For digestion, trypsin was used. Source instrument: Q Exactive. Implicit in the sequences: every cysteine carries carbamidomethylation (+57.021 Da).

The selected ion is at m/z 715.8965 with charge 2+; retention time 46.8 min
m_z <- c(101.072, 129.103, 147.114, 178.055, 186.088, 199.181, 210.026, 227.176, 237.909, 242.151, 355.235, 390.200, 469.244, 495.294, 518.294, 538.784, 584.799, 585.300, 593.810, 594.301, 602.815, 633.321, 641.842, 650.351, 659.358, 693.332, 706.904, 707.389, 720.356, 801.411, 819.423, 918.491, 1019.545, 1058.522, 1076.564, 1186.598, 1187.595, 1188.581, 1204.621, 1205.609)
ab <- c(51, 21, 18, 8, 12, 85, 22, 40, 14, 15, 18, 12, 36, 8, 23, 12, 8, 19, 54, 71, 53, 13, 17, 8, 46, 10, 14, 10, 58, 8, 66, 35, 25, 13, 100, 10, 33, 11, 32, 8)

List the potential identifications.
ILQGTVVSDKNEK (confidence 99%)

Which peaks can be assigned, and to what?
immonium Q 101.072, y1-H2O 129.103, y1 147.114, int QG 186.088, a2 199.181, b2 227.176, int LQ 242.151, b3 355.235, y3 390.200, b5-H2O 495.294, y4 518.294, y10^2+ 538.784, y11-H2O^2+ 593.810, y11-NH3^2+ 594.301, y11^2+ 602.815, y5 633.321, y12-H2O^2+ 650.351, y12^2+ 659.358, p-NH3^2+ 707.389, y6 720.356, y7-H2O 801.411, y7 819.423, y8 918.491, y9 1019.545, y10 1076.564, y11-H2O 1186.598, y11-NH3 1187.595, y11 1204.621

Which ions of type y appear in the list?
y1, y3, y4, y5, y6, y7, y8, y9, y10, y11 and y12.

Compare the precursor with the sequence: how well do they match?
The error is +0.6 ppm relative to the theoretical m/z of 715.8961.

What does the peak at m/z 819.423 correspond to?
m/z 819.423 represents y7, namely the last 7 residues (VSDKNEK), charge 1+.

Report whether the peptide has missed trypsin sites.
Yes, 1; the enzyme did not cut after K10.